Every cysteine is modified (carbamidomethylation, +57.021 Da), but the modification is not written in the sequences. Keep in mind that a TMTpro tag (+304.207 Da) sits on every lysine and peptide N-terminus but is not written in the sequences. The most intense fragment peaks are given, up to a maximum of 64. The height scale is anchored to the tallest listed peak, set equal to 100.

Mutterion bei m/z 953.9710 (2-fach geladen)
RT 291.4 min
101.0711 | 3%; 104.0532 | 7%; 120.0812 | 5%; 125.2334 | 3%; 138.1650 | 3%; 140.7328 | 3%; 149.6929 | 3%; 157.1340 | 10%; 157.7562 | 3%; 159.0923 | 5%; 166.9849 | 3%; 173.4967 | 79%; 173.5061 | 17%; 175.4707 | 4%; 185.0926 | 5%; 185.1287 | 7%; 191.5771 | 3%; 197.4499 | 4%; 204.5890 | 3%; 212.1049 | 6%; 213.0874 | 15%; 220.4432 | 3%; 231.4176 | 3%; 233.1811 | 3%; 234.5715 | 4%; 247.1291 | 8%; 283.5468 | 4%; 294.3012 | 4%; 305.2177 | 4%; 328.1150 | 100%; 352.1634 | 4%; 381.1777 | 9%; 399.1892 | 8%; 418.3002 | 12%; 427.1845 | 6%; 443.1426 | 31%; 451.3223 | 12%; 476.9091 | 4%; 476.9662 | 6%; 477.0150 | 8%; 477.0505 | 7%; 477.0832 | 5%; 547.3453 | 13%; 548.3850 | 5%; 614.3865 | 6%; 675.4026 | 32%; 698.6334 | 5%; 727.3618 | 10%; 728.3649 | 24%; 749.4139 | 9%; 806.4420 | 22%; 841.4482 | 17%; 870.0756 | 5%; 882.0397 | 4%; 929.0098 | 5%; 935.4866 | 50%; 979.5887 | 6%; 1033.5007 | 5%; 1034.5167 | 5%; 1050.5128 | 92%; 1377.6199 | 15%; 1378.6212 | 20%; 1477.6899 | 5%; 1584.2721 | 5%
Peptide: LEQMEDPDDVIALD [99%]
Mods: only the fixed ones; Chemical formula: C75[13C]7H132N16[15N]2O31S; Monoisotopic mass: 1905.9202 Da; Precursor error: +3.8 ppm; Protein match: SUMO-activating enzyme subunit 2 (Uba2, Q9Z1F9); Residues: 625-638; Species: Mus musculus; Observed mass: 1905.927 Da; Order not fixed by the main ion series: P7-D9, V10-A12, L13-D14
Peak annotations:
101.07: immonium Q
104.05: immonium M
247.13: y2
305.22: tag ion
328.12: DPD internal
418.30: b1
427.18: PDDV internal
443.14: DPDD internal
547.35: b2
675.40: b3
806.44: b4
935.49: b5
1050.51: b6
1377.62: b9
1378.62: b9 M+1

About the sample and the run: The sample was prepared from Mus musculus. Proteins were cut into peptides with trypsin. Spectra were recorded on Orbitrap Fusion using HCD fragmentation.